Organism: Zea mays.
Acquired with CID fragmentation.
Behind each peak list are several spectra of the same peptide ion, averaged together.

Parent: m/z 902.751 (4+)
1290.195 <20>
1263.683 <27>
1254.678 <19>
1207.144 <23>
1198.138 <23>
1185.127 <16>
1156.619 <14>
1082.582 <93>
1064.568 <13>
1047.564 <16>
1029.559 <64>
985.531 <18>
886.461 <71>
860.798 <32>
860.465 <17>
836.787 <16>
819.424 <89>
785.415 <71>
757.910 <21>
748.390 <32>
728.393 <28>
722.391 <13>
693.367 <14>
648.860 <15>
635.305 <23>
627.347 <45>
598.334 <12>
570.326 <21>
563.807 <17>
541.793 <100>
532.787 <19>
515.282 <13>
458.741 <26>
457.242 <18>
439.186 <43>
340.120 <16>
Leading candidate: DSHVPVLAPLPIGFAVFMVHLATIPVTGTGINPAR
Reliability: almost certain, 99%
Monoisotopic mass: 3606.9749 Da
Explained intensity: 97%
Identified fragments:
| m/z | ion |
|---|---|
| 340.120 | b3 |
| 439.186 | b4 |
| 457.242 | y4 |
| 458.741 | b9(2+) |
| 515.282 | b10(2+) |
| 532.787 | y11-H2O(2+) |
| 541.793 | y11(2+) |
| 563.807 | b11(2+) |
| 570.326 | y5 |
| 598.334 | y12(2+) |
| 627.347 | y6 |
| 635.305 | b6 |
| 648.860 | b13(2+) |
| 722.391 | b14(2+) |
| 728.393 | y7 |
| 748.390 | b7 |
| 757.910 | b15(2+) |
| 785.415 | y8 |
| 819.424 | b8 |
| 860.465 | y25(3+) |
| 860.798 | y25(3+) 13C |
| 886.461 | y9 |
| 985.531 | y10 |
| 1029.559 | b10 |
| 1047.564 | y20(2+) |
| 1064.568 | b20(2+) |
| 1082.582 | y11 |
| 1156.619 | b22(2+) |
| 1185.127 | y23(2+) |
| 1198.138 | b23-H2O(2+) |
| 1207.144 | b23(2+) |
| 1254.678 | b24-H2O(2+) |
| 1263.683 | b24(2+) |
| 1290.195 | y25(2+) |